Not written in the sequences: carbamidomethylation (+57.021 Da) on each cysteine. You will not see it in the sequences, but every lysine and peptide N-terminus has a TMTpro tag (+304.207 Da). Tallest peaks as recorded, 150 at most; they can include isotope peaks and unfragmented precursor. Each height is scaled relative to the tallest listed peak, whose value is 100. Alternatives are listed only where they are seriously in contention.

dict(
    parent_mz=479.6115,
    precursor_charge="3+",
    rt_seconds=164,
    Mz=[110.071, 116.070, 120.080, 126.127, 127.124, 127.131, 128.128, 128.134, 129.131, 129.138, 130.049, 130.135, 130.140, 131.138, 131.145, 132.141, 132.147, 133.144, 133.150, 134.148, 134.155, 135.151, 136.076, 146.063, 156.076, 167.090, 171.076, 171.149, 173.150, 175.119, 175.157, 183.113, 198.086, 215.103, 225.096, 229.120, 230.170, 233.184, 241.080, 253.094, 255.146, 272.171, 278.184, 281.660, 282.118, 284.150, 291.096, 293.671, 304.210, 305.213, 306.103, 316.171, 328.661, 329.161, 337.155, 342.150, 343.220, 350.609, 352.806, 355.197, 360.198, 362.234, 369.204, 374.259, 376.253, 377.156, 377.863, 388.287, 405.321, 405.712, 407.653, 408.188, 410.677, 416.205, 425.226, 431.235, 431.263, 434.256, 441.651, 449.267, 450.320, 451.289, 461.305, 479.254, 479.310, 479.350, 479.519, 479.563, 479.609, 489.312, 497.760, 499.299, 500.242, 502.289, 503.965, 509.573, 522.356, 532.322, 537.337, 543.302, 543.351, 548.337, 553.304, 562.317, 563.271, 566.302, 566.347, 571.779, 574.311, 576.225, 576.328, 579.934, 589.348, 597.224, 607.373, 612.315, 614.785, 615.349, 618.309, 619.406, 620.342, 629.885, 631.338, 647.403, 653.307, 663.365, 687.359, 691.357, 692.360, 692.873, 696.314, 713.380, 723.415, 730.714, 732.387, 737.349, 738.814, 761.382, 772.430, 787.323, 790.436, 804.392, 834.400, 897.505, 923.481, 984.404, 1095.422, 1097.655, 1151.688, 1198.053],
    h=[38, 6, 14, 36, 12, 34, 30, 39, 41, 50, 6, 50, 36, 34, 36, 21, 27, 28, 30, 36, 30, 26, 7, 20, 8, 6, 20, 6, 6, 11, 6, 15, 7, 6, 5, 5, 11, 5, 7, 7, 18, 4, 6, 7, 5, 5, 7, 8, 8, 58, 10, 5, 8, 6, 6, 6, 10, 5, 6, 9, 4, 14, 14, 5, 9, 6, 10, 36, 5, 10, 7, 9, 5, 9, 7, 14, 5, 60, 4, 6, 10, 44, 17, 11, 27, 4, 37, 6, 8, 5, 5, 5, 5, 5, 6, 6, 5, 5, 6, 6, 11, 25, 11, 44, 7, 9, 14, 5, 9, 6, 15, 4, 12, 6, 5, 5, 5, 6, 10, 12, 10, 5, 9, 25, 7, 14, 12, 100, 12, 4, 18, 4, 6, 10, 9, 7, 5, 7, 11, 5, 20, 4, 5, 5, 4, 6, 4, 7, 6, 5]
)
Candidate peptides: {"EQEVVD[Dehydrated]K": "75%"}
Matched peaks: 548.337 y2 +D[Dehydrated]K; 647.403 y3 +V; 502.289 y6^2+ +QEV; 434.256 b1 +E; 562.317 b2 +Q; 691.357 b3 +E; 790.436 b4 +V; 663.365 a3; 479.609 parent^3+; 305.213 cleaved tag; 126.127 reporter ion; 127.124 reporter ion; 127.131 reporter ion; 128.128 reporter ion; 128.134 reporter ion; 129.131 reporter ion; 129.138 reporter ion; 130.135 reporter ion; 130.140 reporter ion; 131.138 reporter ion; 131.145 reporter ion; 132.141 reporter ion; 132.147 reporter ion; 133.144 reporter ion; 133.150 reporter ion; 134.148 reporter ion; 134.155 reporter ion; 135.151 reporter ion; 692.360 b3 13C

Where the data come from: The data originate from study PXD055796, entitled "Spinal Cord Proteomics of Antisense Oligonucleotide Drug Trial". Biological source: Homo sapiens. Sample conditions: run type: fraction series; material: spinal cord tissue; extract: high-pH reversed-phase peptide fraction; fraction: 43. The peptides come from proteins digested with trypsin. Mass spectrometer: Orbitrap Astral. Fragmentation method: HCD.